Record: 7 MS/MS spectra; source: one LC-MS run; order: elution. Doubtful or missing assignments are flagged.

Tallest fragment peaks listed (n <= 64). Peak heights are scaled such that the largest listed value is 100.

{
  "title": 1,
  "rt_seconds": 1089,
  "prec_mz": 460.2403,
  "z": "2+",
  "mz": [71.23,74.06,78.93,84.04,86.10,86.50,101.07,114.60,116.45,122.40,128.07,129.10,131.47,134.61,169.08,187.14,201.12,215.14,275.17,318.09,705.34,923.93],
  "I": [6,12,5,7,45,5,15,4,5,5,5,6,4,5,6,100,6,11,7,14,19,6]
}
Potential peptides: {"TLSDDLQK": "75%"}
Peak identities: a1 (74.06), imm. Q-NH3 (84.04), imm. L/I (86.10), imm. Q (101.07), y1-H2O (129.10), a2 (187.14), LS internal (201.12), b2 (215.14), y2 (275.17), SDD internal (318.09), y6 (705.34)

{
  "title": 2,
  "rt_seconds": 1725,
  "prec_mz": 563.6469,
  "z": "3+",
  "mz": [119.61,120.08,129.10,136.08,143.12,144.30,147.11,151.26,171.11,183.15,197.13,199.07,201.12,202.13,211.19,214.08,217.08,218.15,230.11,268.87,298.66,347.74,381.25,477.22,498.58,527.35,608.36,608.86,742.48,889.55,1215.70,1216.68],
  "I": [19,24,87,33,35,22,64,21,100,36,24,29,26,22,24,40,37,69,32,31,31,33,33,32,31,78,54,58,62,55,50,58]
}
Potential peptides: {"IGSSEPTQFSKPVLAK": "90%"}
Peak identities: imm. F (120.08), y1-H2O (129.10), a2 (143.12), y1 (147.11), b2 (171.11), PV internal (197.13), SE-H2O internal (199.07), y2-NH3 (201.12), SE internal (217.08), y2 (218.15), TQ internal (230.11), PVLA internal (381.25), y5 (527.35), y11^2 (608.36), y11^2 13C (608.86), y7 (742.48), y8 (889.55), y11 (1215.70)

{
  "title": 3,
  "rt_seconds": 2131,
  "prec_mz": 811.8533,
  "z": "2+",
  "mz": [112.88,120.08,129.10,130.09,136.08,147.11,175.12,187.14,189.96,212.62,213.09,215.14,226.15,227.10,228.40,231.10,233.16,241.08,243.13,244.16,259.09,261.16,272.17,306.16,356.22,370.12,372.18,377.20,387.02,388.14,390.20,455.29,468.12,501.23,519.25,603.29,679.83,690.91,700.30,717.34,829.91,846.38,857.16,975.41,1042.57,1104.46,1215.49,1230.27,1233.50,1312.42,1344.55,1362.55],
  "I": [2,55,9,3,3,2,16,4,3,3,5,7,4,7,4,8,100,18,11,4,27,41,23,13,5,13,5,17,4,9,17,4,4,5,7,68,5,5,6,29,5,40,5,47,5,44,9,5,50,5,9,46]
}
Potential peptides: {"FLEEEEENPEAMR": "99%"}
Peak identities: imm. F (120.08), y1 (175.12), LE-CO internal (215.14), PE internal (227.10), EE-CO internal (231.10), a2 (233.16), EE-H2O internal (241.08), LE internal (243.13), EE internal (259.09), b2 (261.16), y2 (306.16), EEE-H2O internal (370.12), y3 (377.20), EEE internal (388.14), b3 (390.20), b4-H2O (501.23), b4 (519.25), y5 (603.29), y6-NH3 (700.30), y6 (717.34), y7 (846.38), y8 (975.41), y9 (1104.46), y10-H2O (1215.49), y10 (1233.50), y11-H2O (1344.55), y11 (1362.55)

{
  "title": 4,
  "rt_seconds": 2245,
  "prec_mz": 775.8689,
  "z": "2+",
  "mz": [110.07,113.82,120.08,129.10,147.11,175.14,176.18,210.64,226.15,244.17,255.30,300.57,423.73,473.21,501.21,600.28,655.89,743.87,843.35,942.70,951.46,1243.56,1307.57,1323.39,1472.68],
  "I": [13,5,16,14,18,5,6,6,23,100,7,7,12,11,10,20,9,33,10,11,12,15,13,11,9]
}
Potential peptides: {"FSEHVNEM[Oxidation]FGLPK": "90%"}
Peak identities: imm. H (110.07), imm. F (120.08), y1-H2O (129.10), y1 (147.11), y2-H2O (226.15), y2 (244.17), a4 (473.21), b4 (501.21), b5 (600.28), p-CH4SO^2 (743.87), y8 (951.46), b11 (1307.57)

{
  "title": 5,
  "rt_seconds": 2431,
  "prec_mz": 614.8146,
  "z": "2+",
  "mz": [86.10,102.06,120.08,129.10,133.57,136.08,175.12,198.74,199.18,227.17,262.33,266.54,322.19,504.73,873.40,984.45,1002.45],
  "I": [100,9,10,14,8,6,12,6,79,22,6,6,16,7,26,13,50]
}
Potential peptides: {"LLEGTTYEFR": "90%"}
Peak identities: imm. L/I (86.10), imm. E (102.06), imm. F (120.08), imm. Y (136.08), y1 (175.12), a2 (199.18), b2 (227.17), y2 (322.19), y7 (873.40), y8-H2O (984.45), y8 (1002.45)

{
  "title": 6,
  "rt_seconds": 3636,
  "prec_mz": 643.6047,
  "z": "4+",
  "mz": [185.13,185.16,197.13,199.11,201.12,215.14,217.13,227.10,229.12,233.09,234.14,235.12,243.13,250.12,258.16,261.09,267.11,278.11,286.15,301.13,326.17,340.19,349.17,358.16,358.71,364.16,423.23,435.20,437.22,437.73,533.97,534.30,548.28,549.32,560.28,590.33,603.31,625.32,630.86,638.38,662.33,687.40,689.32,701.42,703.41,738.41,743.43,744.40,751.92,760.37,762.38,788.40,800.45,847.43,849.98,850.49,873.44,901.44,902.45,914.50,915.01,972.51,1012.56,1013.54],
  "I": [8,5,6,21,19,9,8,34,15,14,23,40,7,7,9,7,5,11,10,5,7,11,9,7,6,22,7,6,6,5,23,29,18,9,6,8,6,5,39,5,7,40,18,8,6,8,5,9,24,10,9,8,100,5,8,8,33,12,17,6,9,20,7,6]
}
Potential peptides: {"LAPHEPVEVPEIYTELVNPIRR": "90%"}
Peak identities: b2 (185.13), PV internal (197.13), EP-CO internal (199.11), VE-CO internal (201.12), EI-CO internal (215.14), EP internal (227.10), VE internal (229.12), PH internal (235.12), EI internal (243.13), HE internal (267.11), EPV internal (326.17), PEI internal (340.19), PHE internal (364.16), APHE internal (435.20), y13^3 (533.97), y13^3 13C (534.30), b5 (548.28), y9^2 (549.32), PHEPV internal (560.28), y10^2 (630.86), y5-NH3 (638.38), y11^2 (687.40), PHEPVE internal (689.32), b7 (744.40), y12^2 (751.92), b14^2 (788.40), y13^2 (800.45), y14^2 (849.98), b8 (873.44), y15^2 (914.50), y15^2 13C (915.01), b9 (972.51), y17^2 (1012.56)

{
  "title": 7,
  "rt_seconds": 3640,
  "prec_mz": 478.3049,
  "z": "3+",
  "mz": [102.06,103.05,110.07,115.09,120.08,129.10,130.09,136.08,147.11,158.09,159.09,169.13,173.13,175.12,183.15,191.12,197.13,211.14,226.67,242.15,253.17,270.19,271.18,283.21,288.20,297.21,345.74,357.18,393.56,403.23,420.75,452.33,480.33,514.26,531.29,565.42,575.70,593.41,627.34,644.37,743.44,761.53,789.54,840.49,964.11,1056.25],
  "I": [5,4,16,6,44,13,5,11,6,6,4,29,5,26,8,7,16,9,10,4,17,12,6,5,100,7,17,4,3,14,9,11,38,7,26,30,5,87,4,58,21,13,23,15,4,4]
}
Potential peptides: {"IRPLLPVLQDIR": "99%"}
Peak identities: y1-NH3 (158.09), PV-CO internal (169.13), y1 (175.12), PL-CO internal (183.15), PV internal (197.13), PL internal (211.14), LQ internal (242.15), b2-NH3 (253.17), b2 (270.19), y2-NH3 (271.18), y2 (288.20), b5^2 (297.21), b6^2 (345.74), LQD internal (357.18), y3 (403.23), y7^2 (420.75), a4 (452.33), b4 (480.33), y4-NH3 (514.26), y4 (531.29), a5 (565.42), b5 (593.41), y5-NH3 (627.34), y5 (644.37), y6 (743.44), a7 (761.53), b7 (789.54), y7 (840.49)

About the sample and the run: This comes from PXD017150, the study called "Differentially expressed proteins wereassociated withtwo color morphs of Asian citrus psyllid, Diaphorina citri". Source species: Diaphorina citri. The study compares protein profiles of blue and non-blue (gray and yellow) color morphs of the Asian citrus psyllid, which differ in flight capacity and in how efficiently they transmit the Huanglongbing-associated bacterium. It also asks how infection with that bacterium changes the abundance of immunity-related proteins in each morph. The peptides result from digestion with trypsin. Instrument of acquisition: Q Exactive.